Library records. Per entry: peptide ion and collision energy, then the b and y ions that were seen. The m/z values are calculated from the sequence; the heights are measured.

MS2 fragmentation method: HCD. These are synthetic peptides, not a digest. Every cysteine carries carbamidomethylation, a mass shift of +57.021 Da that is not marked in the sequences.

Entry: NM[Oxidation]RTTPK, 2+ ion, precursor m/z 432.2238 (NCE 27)
- 147.113 ... 12 y1+
- 244.166 ... 94 y2+
- 262.086 ... 4 b2+
- 310.645 ... 8 b5++
- 345.213 ... 6 y3+
- 359.171 ... 5 b6++
- 375.202 ... 8 y6++
- 418.187 ... 4 b3+
- 446.261 ... 4 y4+
- 519.234 ... 5 b4+
- 602.362 ... 8 y5+
- 620.282 ... 100 b5+
- 749.397 ... 3 y6+

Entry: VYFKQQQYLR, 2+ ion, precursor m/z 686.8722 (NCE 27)
- 175.119 ... 14 y1+
- 263.139 ... 47 b2+
- 288.203 ... 7 y2+
- 410.207 ... 10 b3+
- 418.225 ... 1 y6++
- 451.266 ... 10 y3+
- 482.272 ... 38 y7++
- 538.302 ... 5 b4+
- 543.274 ... 1 b8++
- 555.806 ... 100 y8++
- 579.325 ... 12 y4+
- 637.338 ... 52 y9++
- 666.361 ... 12 b5+
- 707.383 ... 35 y5+
- 794.420 ... 4 b6+
- 835.442 ... 79 y6+
- 922.478 ... 3 b7+
- 963.537 ... 35 y7+
- 1085.542 ... 2 b8+
- 1110.605 ... 39 y8+
- 1198.625 ... 4 b9+
- 1273.669 ... 2 y9+

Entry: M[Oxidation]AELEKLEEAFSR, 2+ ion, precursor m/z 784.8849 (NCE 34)
- 175.119 ... 17 y1+
- 219.080 ... 69 b2+
- 262.151 ... 9 y2+
- 348.122 ... 60 b3+
- 409.219 ... 11 y3+
- 461.206 ... 8 b4+
- 480.257 ... 31 y4+
- 490.264 ... 14 y8++
- 554.785 ... 4 y9++
- 590.249 ... 4 b5+
- 609.299 ... 37 y5+
- 611.327 ... 12 y10++
- 675.849 ... 10 y11++
- 711.367 ... 13 y12++
- 738.342 ... 71 y6+
- 831.428 ... 2 b7+
- 851.426 ... 100 y7+
- 960.471 ... 5 b8+
- 979.521 ... 80 y8+
- 1108.563 ... 75 y9+
- 1221.647 ... 51 y10+
- 1350.690 ... 26 y11+
- 1421.727 ... 7 y12+

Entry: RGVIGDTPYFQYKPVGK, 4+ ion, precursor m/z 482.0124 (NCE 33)
- 147.113 ... 7 y1+
- 200.631 ... 2 y4++
- 204.134 ... 22 y2+
- 213.645 ... 1 b4++
- 214.130 ... 4 b2+
- 242.156 ... 1 b5++
- 303.203 ... 5 y3+
- 313.198 ... 64 b3+
- 350.193 ... 4 b7++
- 400.255 ... 48 y4+
- 409.557 ... 20 y10+++
- 410.240 ... 6 y7++
- 426.282 ... 27 b4+
- 443.240 ... 1 y11+++
- 483.304 ... 27 b5+
- 483.774 ... 15 y8++
- 528.350 ... 12 y5+
- 565.306 ... 17 y9++
- 571.307 ... 1 y15+++
- 590.314 ... 1 y16+++
- 598.331 ... 100 b6+
- 613.832 ... 42 y10++
- 664.356 ... 4 y11++
- 691.414 ... 18 y6+
- 699.378 ... 11 b7+
- 819.472 ... 10 y7+
- 966.541 ... 22 y8+
- 1129.604 ... 7 y9+
- 1226.657 ... 2 y10+

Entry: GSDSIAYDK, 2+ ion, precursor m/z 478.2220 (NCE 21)
- 145.061 ... 32 b2+
- 147.113 ... 6 y1+
- 260.088 ... 9 b3+
- 262.140 ... 15 y2+
- 305.166 ... 1 y5++
- 347.120 ... 18 b4+
- 348.682 ... 1 y6++
- 406.195 ... 7 y7++
- 425.203 ... 23 y3+
- 449.711 ... 8 y8++
- 460.204 ... 22 b5+
- 496.240 ... 100 y4+
- 531.241 ... 5 b6+
- 609.324 ... 30 y5+
- 694.304 ... 2 b7+
- 696.356 ... 42 y6+
- 809.331 ... 1 b8+
- 811.383 ... 65 y7+

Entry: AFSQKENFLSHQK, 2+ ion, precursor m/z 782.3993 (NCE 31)
- 147.113 ... 60 y1+
- 219.113 ... 51 b2+
- 275.171 ... 27 y2+
- 306.145 ... 20 b3+
- 412.230 ... 29 y3+
- 499.262 ... 62 y4+
- 673.347 ... 80 y11++
- 709.347 ... 68 b12++
- 759.415 ... 19 y6+
- 873.458 ... 21 y7+
- 1002.500 ... 100 y8+
- 1130.595 ... 69 y9+

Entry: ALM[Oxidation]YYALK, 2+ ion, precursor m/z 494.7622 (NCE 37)
- 147.113 ... 100 y1+
- 185.128 ... 86 b2+
- 260.197 ... 83 y2+
- 331.234 ... 93 y3+
- 332.164 ... 23 b3+
- 402.702 ... 2 y6++
- 459.244 ... 4 y7++
- 494.297 ... 76 y4+
- 495.227 ... 7 b4+
- 657.361 ... 82 y5+
- 804.396 ... 55 y6+

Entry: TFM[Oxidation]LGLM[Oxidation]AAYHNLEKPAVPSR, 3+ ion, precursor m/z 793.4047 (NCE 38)
- 175.119 ... 17 y1+
- 249.123 ... 20 b2+
- 359.204 ... 49 y3+
- 396.159 ... 21 b3+
- 458.272 ... 7 y4+
- 529.309 ... 5 y5+
- 555.817 ... 1 y10++
- 624.346 ... 17 y11++
- 626.362 ... 100 y6+
- 705.878 ... 8 y12++
- 741.397 ... 5 y13++
- 748.357 ... 2 b13++
- 754.457 ... 30 y7+
- 776.915 ... 12 y14++
- 850.433 ... 6 y15++
- 883.500 ... 21 y8+
- 935.486 ... 6 y17++
- 996.584 ... 19 y9+
- 1110.627 ... 31 y10+
- 1247.686 ... 22 y11+
- 1410.749 ... 6 y12+
- 1481.786 ... 3 y13+

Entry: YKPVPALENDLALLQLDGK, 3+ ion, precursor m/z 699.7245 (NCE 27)
- 147.113 ... 2 y1+
- 204.134 ... 16 y2+
- 292.166 ... 25 b2+
- 293.173 ... 4 b5++
- 319.161 ... 17 y3+
- 328.692 ... 1 b6++
- 337.198 ... 6 y6++
- 385.234 ... 2 b7++
- 393.740 ... 7 y7++
- 429.258 ... 3 y8++
- 432.245 ... 24 y4+
- 449.755 ... 5 b8++
- 485.800 ... 2 y9++
- 488.287 ... 14 b4+
- 506.777 ... 3 b9++
- 560.304 ... 43 y5+
- 564.290 ... 32 b10++
- 620.832 ... 17 b11++
- 656.351 ... 29 b12++
- 673.388 ... 82 y6+
- 712.893 ... 13 b13++
- 721.398 ... 2 y13++
- 769.461 ... 16 b7+
- 786.472 ... 78 y7+
- 805.443 ... 29 y15++
- 833.464 ... 3 b15++
- 857.509 ... 100 y8+
- 898.503 ... 10 b8+
- 903.504 ... 8 y17++
- 947.520 ... 1 b17++
- 970.593 ... 17 y9+
- 1012.546 ... 2 b9+
- 1085.620 ... 10 y10+
- 1127.573 ... 32 b10+
- 1199.663 ... 10 y11+
- 1240.657 ... 7 b11+
- 1311.694 ... 16 b12+
- 1328.706 ... 4 y12+
- 1424.778 ... 5 b13+
- 1441.790 ... 1 y13+
- 1537.862 ... 1 b14+
- 1609.880 ... 2 y15+

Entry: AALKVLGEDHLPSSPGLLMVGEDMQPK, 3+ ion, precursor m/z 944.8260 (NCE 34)
- 143.081 ... 11 b2+
- 147.113 ... 23 y1+
- 244.166 ... 100 y2+
- 256.166 ... 23 b3+
- 372.224 ... 7 y3+
- 384.261 ... 21 b4+
- 483.329 ... 49 b5+
- 503.265 ... 20 y4+
- 517.785 ... 38 b10++
- 574.327 ... 6 b11++
- 596.413 ... 18 b6+
- 618.292 ... 14 y5+
- 747.334 ... 8 y6+
- 782.477 ... 8 b8+
- 786.923 ... 10 b16++
- 804.356 ... 59 y7+
- 897.504 ... 41 b9+
- 903.424 ... 34 y8+
- 965.527 ... 7 b19++
- 1034.464 ... 29 y9+
- 1090.522 ... 6 y20++
- 1147.647 ... 39 b11+
- 1317.654 ... 9 y12+
- 1414.707 ... 17 y13+
- 1418.764 ... 7 b14+
- 1685.824 ... 19 y16+